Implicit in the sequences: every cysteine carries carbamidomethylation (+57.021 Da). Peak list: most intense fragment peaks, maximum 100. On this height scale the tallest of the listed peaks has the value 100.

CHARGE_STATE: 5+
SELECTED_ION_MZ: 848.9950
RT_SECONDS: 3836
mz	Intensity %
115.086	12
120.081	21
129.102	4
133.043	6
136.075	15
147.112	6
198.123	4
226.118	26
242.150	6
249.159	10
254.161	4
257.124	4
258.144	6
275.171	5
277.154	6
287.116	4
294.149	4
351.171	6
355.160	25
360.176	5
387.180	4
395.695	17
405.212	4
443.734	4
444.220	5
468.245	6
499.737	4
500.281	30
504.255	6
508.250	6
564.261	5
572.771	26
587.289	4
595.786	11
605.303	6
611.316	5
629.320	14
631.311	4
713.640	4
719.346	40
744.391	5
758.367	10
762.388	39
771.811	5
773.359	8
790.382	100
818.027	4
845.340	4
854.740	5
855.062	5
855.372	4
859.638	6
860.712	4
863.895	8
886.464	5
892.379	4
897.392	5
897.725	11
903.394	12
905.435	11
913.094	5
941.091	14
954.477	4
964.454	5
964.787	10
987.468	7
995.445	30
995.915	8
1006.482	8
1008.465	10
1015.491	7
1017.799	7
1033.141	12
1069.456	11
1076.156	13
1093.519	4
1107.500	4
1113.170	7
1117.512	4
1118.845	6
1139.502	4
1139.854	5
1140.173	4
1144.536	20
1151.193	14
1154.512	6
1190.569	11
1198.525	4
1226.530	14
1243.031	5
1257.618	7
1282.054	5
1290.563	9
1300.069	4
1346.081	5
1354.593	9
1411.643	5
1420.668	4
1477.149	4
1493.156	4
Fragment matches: none
First choice: unidentified

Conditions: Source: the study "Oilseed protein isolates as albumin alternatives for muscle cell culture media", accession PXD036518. Sample conditions: organism: Glycine max; material: soybean protein isolate; extract: alkaline extraction, acid precipitation, soluble at pH 7.2, ultrafiltration 3 kDa. Enzymatic digestion was performed using trypsin. Fragmentation by HCD; spectra measured on Orbitrap Exploris 480.